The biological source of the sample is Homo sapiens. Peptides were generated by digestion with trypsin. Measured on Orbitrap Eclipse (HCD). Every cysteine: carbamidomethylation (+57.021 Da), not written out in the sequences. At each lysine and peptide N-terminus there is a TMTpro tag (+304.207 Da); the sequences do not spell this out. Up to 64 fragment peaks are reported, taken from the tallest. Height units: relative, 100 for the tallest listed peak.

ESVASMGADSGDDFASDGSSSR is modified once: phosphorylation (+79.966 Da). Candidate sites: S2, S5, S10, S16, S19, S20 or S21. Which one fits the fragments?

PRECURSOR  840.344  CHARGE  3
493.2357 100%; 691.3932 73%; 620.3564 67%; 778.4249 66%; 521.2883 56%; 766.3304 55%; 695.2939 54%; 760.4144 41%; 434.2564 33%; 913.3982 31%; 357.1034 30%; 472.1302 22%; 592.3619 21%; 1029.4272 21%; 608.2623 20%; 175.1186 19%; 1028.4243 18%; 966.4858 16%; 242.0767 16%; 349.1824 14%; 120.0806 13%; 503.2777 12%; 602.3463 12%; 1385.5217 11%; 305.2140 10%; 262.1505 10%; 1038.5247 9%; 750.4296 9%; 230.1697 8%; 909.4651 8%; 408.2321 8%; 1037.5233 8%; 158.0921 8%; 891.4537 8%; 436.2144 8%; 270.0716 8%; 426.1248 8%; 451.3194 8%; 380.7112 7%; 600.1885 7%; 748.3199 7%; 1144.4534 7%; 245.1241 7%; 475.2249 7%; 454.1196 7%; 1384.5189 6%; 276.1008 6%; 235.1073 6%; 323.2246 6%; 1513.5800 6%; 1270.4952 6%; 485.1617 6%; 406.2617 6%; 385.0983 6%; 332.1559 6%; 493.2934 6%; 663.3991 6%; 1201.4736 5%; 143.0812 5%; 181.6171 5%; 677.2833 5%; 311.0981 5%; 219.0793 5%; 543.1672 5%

Placement on S10 fits b5 at 778.4249, b6 at 909.4651 and b7 at 966.4858; placement on S5 does not. Supporting ion data: y7 at 695.2939, y8 at 766.3304 and y9 at 913.3982. Fit: S10, not S16. Agreement with b3 at 620.3564, b4 at 691.3932 and b5 at 778.4249 is found for S10 but not for S2. Modification site S10, peptide ESVASMGADS(+79.97)GDDFASDGSSSR.

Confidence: 99%
Peak annotations: 120.0806 immonium F, 158.0921 y1-NH3, 175.1186 y1, 219.0793 int. SM, 245.1241 y2-NH3, 262.1505 y2, 276.1008 int. SMG, 305.2140 tag ion, 332.1559 y3-NH3, 349.1824 y3, 406.2617 a1, 434.2564 b1, 436.2144 y4, 475.2249 y5-H2O, 493.2357 y5, 493.2934 a2, 503.2777 b2-H2O, 521.2883 b2, 592.3619 a3, 602.3463 b3-H2O, 608.2623 y6, 620.3564 b3, 663.3991 a4, 677.2833 y7-H2O, 691.3932 b4, 695.2939 y7, 748.3199 y8-H2O, 750.4296 a5, 760.4144 b5-H2O, 766.3304 y8, 778.4249 b5, 891.4537 b6-H2O, 909.4651 b6, 913.3982 y9, 966.4858 b7, 1028.4243 y10, 1029.4272 y10 M+1, 1037.5233 b8, 1038.5247 b8 M+1, 1384.5189 y14-H3PO4